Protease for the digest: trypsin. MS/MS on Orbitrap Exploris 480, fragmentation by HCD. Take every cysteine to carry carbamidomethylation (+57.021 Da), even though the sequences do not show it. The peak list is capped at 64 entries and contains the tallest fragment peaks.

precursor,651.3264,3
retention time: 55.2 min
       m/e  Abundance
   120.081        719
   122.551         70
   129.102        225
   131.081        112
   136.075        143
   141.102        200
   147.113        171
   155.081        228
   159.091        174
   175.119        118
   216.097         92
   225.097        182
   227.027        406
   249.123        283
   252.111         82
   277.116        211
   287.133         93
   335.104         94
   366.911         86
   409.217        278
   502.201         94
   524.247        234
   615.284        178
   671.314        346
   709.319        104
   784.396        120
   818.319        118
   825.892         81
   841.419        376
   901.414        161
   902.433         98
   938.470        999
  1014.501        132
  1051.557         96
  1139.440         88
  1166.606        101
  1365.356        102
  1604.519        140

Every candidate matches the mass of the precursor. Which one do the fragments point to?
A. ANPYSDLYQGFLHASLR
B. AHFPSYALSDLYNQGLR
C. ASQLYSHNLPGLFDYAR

C

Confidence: 0.99
Ion assignments: 120.081 immonium F | 131.081 a2 | 136.075 immonium Y | 155.081 internal-PG | 175.119 y1 | 216.097 internal-SQ | 225.097 internal-SH | 252.111 internal-HN | 287.133 b3 | 409.217 y3 | 502.201 internal-YSHN | 524.247 y4 | 671.314 y5 | 784.396 y6 | 841.419 y7 | 901.414 b8 | 938.470 y8 | 1014.501 b9 | 1051.557 y9